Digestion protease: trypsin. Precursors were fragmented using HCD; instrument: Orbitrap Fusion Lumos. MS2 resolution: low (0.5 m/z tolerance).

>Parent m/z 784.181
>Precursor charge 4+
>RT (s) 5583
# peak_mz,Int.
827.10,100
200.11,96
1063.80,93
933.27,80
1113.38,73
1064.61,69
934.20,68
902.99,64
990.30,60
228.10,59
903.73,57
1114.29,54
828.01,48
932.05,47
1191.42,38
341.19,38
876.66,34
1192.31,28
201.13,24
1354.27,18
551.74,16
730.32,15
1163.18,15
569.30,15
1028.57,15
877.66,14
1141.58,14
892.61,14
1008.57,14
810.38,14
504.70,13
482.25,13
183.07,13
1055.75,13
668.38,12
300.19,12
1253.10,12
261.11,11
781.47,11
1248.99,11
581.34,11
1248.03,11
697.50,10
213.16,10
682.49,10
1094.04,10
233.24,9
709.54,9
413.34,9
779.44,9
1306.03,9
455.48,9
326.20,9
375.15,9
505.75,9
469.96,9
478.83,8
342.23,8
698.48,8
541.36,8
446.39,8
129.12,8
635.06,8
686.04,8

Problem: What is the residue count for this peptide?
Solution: 28 residues long.

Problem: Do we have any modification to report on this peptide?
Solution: No, nothing to report.

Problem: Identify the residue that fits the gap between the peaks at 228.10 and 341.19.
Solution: Spacing 113.09 -> leucine or isoleucine (L/I), residue mass 113.08.

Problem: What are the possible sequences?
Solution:
1. NLISPDLGVVFLNVPENLKDPEPNIKMK: confident, 99%

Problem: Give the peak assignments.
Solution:
y1-H2O 129.12
a2 200.11
b2 228.10
y2-NH3 261.11
b3 341.19
b9-H2O²⁺ 446.39
y8²⁺ 478.83
y14³⁺ 551.74
b12²⁺ 635.06
y18³⁺ 709.54
y6 730.32
b8 810.38
y14²⁺ 827.10
y15²⁺ 876.66
y25³⁺ 932.05
y16²⁺ 933.27
y17²⁺ 990.30
b10 1008.57
y18²⁺ 1063.80
y19²⁺ 1113.38
y21²⁺ 1191.42
y22²⁺ 1248.03

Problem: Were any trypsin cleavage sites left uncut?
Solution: Missed after K19 and K26; count 2.